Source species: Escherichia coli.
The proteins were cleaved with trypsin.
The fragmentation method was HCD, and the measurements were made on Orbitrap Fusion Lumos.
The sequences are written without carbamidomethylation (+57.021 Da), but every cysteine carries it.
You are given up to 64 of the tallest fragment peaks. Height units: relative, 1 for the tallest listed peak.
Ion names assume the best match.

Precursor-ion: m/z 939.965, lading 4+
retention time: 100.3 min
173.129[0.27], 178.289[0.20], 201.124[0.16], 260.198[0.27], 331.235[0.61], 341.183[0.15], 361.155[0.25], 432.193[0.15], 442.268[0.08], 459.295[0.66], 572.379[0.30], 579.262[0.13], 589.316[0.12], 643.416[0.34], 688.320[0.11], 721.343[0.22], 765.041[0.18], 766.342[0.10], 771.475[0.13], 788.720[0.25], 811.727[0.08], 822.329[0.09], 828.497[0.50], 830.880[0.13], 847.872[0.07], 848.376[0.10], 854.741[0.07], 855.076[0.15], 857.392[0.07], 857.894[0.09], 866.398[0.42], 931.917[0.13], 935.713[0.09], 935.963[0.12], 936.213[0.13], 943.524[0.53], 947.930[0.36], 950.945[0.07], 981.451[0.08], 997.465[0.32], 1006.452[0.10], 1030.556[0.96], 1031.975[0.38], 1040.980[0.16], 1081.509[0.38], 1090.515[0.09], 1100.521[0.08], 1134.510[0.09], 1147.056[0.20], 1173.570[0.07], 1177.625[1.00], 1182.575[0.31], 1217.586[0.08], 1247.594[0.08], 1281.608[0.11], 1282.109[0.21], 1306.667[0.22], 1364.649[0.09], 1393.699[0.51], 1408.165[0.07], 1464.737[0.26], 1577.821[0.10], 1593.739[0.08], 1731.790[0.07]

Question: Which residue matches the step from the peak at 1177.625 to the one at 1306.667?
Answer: The peaks are 129.042 apart, matching glutamate (E) with residue mass 129.043.

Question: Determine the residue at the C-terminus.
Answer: K = lysine.

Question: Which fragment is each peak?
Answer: 260.198 is y2 +LK, 331.235 is y3 +A, 459.295 is y4 +Q, 572.379 is y5 +L, 643.416 is y6 +A, 771.475 is y7 +Q, 828.497 is y8 +G, 943.524 is y9 +D, 1030.556 is y10 +S, 1177.625 is y11 +F, 589.316 is y11^2, 1306.667 is y12 +E, 1393.699 is y13 +S, 1464.737 is y14 +A, 1577.821 is y15 +L, 201.124 is b2 +SL, 361.155 is b3 +C, 432.193 is b4 +A, 579.262 is b5 +F, 830.880 is b16^2, 1731.790 is b17 +A, 866.398 is b17^2, 947.930 is b18^2 +Y, 997.465 is b19^2 +V, 1040.980 is b20^2 +S, 1090.515 is b21^2 +V, 1147.056 is b22^2 +L, 1182.575 is b23^2 +A, 442.268 is y4-NH3, 857.392 is b17-H2O^2, 1031.975 is b20-H2O^2, 1081.509 is b21-H2O^2, 1173.570 is b23-H2O^2, 1281.608 is b25-H2O^2, 173.129 is a2, 935.713 is prec-NH3^4, 857.894 is b17-H2O^2 isotope, 935.963 is prec-NH3^4 isotope, 936.213 is prec-NH3^4 2nd isotope, 1282.109 is b25-H2O^2 isotope

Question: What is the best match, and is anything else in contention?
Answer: SLCAFGGLDAVTHAMEAYVSVLASEFSDGQALQALK, almost certain, 99%

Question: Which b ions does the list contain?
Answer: b2, b3, b4, b5, b16, b17, b18, b19, b20, b21, b22 and b23.

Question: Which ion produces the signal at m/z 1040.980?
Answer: Ion b20^2 is the peak at m/z 1040.980: the first 20 residues (SLCAFGGLDAVTHAMEAYVS), charge 2+.

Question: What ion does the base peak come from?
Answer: What appears at m/z 1177.625 is y11, namely the last 11 residues (FSDGQALQALK), charge 1+.